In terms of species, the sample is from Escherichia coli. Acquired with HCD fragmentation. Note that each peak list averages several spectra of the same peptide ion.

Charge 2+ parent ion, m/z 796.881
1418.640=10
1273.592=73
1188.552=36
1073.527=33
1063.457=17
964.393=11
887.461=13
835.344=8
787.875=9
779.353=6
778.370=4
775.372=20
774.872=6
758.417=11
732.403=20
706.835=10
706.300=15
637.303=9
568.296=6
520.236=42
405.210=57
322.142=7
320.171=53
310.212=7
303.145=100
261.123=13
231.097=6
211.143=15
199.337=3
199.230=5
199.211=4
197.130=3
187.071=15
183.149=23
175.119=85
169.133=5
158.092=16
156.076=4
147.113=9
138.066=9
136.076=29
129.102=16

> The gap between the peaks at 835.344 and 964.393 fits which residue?
Delta = 129.049; match: glutamate (E) (residue mass 129.043).

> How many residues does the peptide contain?
13 residues long.

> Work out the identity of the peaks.
y1 +R at 175.119 | y3 +TE at 405.210 | y4 +D at 520.236 | y6 +AD at 706.300 | y7 +E at 835.344 | y8 +E at 964.393 | y9 +V at 1063.457 | y11 +PI at 1273.592 | y11(2+) at 637.303 | b2 +YR at 320.171 | b6 at 758.417 | b7 +E at 887.461 | b9 +AD at 1073.527 | b10 +D at 1188.552 | b12 +TE at 1418.640 | y1-17 at 158.092 | y12-17(2+) at 706.835 | b2-17 at 303.145 | parent-18(2+) at 787.875 | PI-28 internal at 183.149 | AD internal at 187.071 | PI internal at 211.143 | TE internal at 231.097 | PIV internal at 310.212 | PIVEE internal at 568.296 | immonium Y at 136.076

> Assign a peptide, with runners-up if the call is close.
YRPIVEEADDTER [high, 99%]